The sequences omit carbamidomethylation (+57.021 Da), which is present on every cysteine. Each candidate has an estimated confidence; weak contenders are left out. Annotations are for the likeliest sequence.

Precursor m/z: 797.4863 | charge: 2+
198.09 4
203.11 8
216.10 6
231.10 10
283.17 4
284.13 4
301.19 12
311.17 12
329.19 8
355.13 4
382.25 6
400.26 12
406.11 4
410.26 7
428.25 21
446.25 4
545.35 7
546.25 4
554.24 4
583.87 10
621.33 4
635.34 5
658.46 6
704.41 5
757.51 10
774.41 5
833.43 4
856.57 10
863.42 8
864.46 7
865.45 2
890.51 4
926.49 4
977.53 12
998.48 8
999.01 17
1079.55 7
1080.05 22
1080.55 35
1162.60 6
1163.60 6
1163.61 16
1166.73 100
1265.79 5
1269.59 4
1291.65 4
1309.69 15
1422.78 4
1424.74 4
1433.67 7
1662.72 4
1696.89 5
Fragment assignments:
y5 545.35
y7 +VL 757.51
y8 +V 856.57
y11 +PNV 1166.73
y11++ 583.87
y12 +V 1265.79
b3 +ASG 216.10
b5 +LV 428.25
b4-H2O 311.17
b7-H2O 621.33
a5 400.26
Proposed peptides: {"ASGLVPNVVVLVATVR": "probable"}
Bond coverage: 6 of 15; Source protein: Monofunctional C1-tetrahydrofolate synthase, mitochondrial (Mthfd1l, Q3V3R1); Species: Mus musculus; Order not shown by the fragments: A1-G3, P6-V8, V10-L11, V12-R16

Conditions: Species of origin: Mus musculus. Recorded for this sample: time: adult. enzyme=trypsin. The instrument used was TripleTOF 5600.